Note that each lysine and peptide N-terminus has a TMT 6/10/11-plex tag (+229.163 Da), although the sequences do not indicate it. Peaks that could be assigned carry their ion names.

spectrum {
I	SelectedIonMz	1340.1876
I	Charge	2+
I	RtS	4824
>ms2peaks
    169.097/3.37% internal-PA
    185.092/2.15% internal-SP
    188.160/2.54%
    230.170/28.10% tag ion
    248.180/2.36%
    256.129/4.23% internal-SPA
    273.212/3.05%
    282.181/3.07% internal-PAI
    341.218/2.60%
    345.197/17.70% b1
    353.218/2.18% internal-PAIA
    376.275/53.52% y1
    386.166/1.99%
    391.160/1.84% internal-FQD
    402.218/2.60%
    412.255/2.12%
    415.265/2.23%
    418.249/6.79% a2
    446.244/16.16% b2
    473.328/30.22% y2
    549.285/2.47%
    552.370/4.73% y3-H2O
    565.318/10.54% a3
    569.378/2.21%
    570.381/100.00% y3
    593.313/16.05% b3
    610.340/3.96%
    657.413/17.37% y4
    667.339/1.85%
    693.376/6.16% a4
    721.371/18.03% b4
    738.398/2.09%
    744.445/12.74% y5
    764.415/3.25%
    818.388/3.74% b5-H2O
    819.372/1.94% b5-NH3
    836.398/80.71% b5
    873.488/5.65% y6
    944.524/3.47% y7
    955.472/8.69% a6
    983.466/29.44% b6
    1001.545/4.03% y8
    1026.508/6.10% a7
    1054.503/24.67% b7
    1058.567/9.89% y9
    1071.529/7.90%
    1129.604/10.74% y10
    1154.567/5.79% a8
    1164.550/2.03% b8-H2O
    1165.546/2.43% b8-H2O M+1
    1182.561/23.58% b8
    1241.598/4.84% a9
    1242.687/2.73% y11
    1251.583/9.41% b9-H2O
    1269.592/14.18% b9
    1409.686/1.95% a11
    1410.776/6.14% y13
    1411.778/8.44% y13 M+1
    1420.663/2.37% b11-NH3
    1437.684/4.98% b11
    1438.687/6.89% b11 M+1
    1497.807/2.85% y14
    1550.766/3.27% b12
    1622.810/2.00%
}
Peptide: DTFQDFAQSPAIAGGAESSPPK
Estimated confidence: almost certain, 99%
Formula: C113[13C]8H185N27[15N]2O39 | Precursor error: +0.5 ppm | Bonds covered: 20 of 21 | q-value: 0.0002 | Source protein: MICOS complex subunit MIC13 homolog QIL1 (QIL1, Q9VVH3) | Protein positions: 101-122 | Organism: Drosophila melanogaster

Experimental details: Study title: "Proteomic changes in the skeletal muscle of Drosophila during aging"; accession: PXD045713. The sample originates from Drosophila melanogaster. The sample: run type: fraction series; strain: w1118; material: thorax (skeletal muscle), male; mixed conditions: age 1 week and 8 weeks; fraction: 12. Proteins were digested with trypsin. Precursors were fragmented using HCD; instrument: Orbitrap Fusion.